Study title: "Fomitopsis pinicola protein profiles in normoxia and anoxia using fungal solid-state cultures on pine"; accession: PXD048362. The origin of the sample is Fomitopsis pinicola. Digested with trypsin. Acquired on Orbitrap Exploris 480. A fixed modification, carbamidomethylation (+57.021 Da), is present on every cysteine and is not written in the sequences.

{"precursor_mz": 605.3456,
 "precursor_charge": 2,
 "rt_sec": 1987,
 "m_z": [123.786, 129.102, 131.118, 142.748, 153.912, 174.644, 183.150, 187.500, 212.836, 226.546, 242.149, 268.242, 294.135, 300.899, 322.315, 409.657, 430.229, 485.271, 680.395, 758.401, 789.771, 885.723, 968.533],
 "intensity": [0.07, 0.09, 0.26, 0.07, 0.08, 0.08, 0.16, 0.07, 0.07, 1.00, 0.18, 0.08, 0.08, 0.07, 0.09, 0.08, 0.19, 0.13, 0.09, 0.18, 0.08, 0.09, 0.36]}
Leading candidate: LQPLVTQPEGK (confidence 90%)
Modified residues: none | Elemental formula: C54H92N14O17 | Theoretical neutral mass: 1208.6765 Da | Precursor error: +0.1 ppm | Explained intensity: 27% | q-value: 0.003
Ions assigned: 430.229: y_4, 758.401: y_7, 968.533: y_9, 242.149: b_2, 129.102: y_1-18